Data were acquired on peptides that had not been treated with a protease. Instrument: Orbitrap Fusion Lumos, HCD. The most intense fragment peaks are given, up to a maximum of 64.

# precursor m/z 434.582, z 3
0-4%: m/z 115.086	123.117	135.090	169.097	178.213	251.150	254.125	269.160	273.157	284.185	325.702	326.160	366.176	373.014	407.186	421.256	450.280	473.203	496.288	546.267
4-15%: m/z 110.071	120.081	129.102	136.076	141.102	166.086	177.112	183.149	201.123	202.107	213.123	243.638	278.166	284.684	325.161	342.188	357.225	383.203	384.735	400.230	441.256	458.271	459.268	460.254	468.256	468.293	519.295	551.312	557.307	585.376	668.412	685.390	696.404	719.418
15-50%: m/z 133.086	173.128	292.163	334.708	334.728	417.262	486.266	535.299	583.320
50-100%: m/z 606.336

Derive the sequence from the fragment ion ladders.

Precursor record: m/z 434.582 | charge 3+ | neutral mass 1300.724 Da.

y series read C-terminus first; origin at water plus a proton (19.018):
y1 166.086: +147.068 = F
y3 421.256: +255.170 = a gap that may be R + V (this step gives no order)
y4 535.299: +114.043 = N
y5 606.336: +71.037 = A
y6 719.418: +113.082 = L/I
What remains between the final y ion and the whole peptide (MH+)? 582.31 = an unresolved gap

b series, read from the N-terminus, starting from a proton (1.007):
b2 201.123: +200.116 = a gap that may be L/I + S, or T + V (this step gives no order)
b3 357.225: +156.102 = R
b4 486.266: +129.041 = E
b5 583.320: +97.054 = P
b6 696.404: +113.084 = L/I

Result: {200.116}REPLAN{255.170}F, incomplete where a mass is shown. Mass does not tell L from I, so L stands for either.

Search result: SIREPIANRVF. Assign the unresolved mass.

200.116 = SI (calculated 200.116)
255.170 = RV (calculated 255.170)
The whole peptide comes to 1300.725 Da, against 1300.724 measured.

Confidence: 0.99
Ions assigned: F immonium = 120.08 | y(1) = 166.09 | a(2) = 173.13 | b(2) = 201.12 | b(4)^2+ = 243.64 | b(5)^2+ = 292.16 | int ANR = 342.19 | b(3) = 357.23 | int REP = 383.20 | y(7)-NH3^2+ = 400.23 | y(3) = 421.26 | int ANRV = 441.26 | a(4) = 458.27 | b(4)-H2O = 468.26 | b(4) = 486.27 | int IREP = 496.29 | b(9)^2+ = 519.30 | y(4) = 535.30 | y(9)^2+ = 551.31 | b(5) = 583.32 | y(5) = 606.34 | a(6) = 668.41 | b(6) = 696.40 | y(6) = 719.42